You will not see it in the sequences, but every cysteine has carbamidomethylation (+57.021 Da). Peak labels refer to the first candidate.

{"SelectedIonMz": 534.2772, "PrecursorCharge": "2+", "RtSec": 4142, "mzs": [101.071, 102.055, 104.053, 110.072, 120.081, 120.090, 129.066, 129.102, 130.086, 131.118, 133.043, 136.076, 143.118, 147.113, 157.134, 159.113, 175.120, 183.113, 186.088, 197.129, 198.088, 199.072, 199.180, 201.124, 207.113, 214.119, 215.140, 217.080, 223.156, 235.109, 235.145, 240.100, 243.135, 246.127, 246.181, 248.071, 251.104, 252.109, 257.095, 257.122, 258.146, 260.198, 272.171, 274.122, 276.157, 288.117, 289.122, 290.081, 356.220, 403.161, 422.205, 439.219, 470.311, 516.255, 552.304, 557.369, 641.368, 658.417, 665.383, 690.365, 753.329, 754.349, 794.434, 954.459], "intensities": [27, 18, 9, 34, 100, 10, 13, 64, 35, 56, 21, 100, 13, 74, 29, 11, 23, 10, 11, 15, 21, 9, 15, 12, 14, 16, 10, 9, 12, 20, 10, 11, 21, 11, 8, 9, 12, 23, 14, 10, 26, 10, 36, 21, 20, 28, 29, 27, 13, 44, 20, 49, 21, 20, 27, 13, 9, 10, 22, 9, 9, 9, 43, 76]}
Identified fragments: [(147.113, "y1 +K"), (276.157, "y2 +E"), (439.219, "y3 +Y"), (552.304, "y4 +L"), (665.383, "y5 +L"), (794.434, "y6 +E"), (954.459, "y7 +C"), (274.122, "b2 +IC"), (403.161, "b3 +E"), (516.255, "b4 +L"), (129.102, "y1-H2O"), (130.086, "y1-NH3"), (258.146, "y2-H2O"), (246.127, "a2"), (356.220, "internal-ELL"), (102.055, "immonium E"), (133.043, "immonium C(cam)"), (136.076, "immonium Y")]
Possible peptides:
1. ICELLYEK	high, 99%
Elemental formula: C48H78N10O15S; Explained intensity: 45%; Cleavages seen: 7 of 7; Residues the ladder does not order: none

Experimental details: Digestion enzyme: trypsin. Fragmentation method: HCD.